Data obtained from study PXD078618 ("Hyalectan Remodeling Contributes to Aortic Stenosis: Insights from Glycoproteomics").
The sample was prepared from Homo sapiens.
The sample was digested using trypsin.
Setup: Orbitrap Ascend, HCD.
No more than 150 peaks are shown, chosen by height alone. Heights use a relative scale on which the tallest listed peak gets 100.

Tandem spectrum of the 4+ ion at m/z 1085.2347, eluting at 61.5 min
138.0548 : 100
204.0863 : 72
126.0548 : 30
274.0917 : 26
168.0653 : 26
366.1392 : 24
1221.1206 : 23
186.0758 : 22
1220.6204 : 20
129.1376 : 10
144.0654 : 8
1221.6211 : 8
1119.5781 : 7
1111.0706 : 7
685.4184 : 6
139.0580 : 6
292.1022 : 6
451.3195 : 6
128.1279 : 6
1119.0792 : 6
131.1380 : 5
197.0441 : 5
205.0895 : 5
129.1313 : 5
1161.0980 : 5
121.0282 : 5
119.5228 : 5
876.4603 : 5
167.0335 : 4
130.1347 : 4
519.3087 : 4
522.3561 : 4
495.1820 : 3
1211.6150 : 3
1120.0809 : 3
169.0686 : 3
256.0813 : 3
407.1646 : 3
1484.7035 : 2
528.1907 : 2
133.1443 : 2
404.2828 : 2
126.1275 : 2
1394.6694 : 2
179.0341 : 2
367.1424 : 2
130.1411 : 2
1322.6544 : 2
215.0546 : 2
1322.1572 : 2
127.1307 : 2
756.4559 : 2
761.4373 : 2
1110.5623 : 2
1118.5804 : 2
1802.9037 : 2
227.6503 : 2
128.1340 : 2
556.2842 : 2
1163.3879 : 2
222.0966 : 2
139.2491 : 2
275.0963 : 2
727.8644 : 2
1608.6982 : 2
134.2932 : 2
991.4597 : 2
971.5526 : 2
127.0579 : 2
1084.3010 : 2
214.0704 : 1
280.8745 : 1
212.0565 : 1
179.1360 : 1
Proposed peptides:
* (tmtpro)-VDLEDFENNTAYAK(tmtpro) with an N-glycan of about 2101 Da, composition not settled (0.90)
Measured neutral mass: 4336.910 Da
Assigned peaks: 126.13 reporter, 127.13 reporter, 128.13 reporter, 128.13 reporter, 129.13 reporter, 129.14 reporter, 130.13 reporter, 130.14 reporter, 131.14 reporter, 133.14 reporter, 138.05 oxonium HexNAc fragment, 139.06 oxonium HexNAc fragment 13C, 144.07 oxonium HexNAc fragment, 168.07 oxonium HexNAc-2H2O, 169.07 oxonium HexNAc-2H2O 13C, 186.08 oxonium HexNAc-H2O, 204.09 oxonium HexNAc, 205.09 oxonium HexNAc 13C, 274.09 oxonium NeuAc-H2O, 275.10 oxonium NeuAc-H2O 13C, 292.10 oxonium NeuAc, 366.14 oxonium HexHexNAc, 367.14 oxonium HexHexNAc 13C, 404.28 b1, 451.32 y1, 519.31 b2, 522.36 y2, 528.19 oxonium Hex2HexNAc, 685.42 y3, 756.46 y4, 761.44 b4, 876.46 b5, 971.55 y6, 1119.08 Y0^2+, 1119.58 Y0^2+ 13C, 1120.08 Y0^2+ 13C2, 1220.62 Y1^2+, 1221.12 Y1^2+ 13C, 1221.62 Y1^2+ 13C2, 1322.16 Y2^2+, 1322.65 Y2^2+ 13C